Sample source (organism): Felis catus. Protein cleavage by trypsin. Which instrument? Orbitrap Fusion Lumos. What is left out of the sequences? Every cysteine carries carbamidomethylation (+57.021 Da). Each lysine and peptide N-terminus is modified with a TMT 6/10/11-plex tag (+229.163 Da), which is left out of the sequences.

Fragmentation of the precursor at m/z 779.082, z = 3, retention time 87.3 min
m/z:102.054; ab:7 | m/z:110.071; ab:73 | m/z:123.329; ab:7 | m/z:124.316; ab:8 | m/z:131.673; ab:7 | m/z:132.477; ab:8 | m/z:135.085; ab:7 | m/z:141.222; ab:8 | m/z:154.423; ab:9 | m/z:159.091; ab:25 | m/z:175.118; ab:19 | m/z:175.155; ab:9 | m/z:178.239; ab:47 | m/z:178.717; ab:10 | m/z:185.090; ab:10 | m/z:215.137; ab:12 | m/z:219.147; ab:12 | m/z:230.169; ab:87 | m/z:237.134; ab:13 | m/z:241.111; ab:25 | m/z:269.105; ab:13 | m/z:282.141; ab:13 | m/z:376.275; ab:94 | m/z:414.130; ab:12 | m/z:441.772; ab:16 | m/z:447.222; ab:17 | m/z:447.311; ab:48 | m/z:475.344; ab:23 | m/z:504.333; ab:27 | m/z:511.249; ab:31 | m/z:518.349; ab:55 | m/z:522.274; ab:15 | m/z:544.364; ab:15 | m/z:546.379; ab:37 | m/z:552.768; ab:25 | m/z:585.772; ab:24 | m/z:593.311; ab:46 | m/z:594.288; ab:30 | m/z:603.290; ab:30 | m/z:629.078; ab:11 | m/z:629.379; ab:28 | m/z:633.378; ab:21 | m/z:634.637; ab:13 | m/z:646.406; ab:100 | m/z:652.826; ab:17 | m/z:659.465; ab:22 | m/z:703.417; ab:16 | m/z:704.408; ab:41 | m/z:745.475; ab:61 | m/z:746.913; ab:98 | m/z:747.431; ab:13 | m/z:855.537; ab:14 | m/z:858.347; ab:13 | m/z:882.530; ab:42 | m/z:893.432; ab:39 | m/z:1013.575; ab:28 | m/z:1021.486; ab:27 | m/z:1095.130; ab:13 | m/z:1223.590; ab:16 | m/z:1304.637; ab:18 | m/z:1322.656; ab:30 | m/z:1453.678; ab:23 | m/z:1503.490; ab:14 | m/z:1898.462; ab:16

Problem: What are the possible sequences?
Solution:
  YEAWNQTTVMHVQAAK (confidence 0.99)

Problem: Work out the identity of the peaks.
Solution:
646.406 → y4
376.275 → y1
230.169 → cleaved tag
110.071 → imm(H)
745.475 → y5
518.349 → y3
447.311 → y2
593.311 → b3
882.530 → y6
893.432 → b5
1322.656 → b9
629.379 → y4-NH3
1013.575 → y7
1021.486 → b6
159.091 → imm(W)
241.111 → internal-MH-CO
1304.637 → b9-H2O
441.772 → y6^2+
1223.590 → b8
522.274 → b2
237.134 → internal-HV
269.105 → internal-MH
102.054 → imm(E)

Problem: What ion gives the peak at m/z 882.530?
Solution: Ion y6 is the peak at m/z 882.530: the last 6 residues (HVQAAK), charge 1+.

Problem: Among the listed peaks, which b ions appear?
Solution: b2, b3, b5, b6, b8 and b9.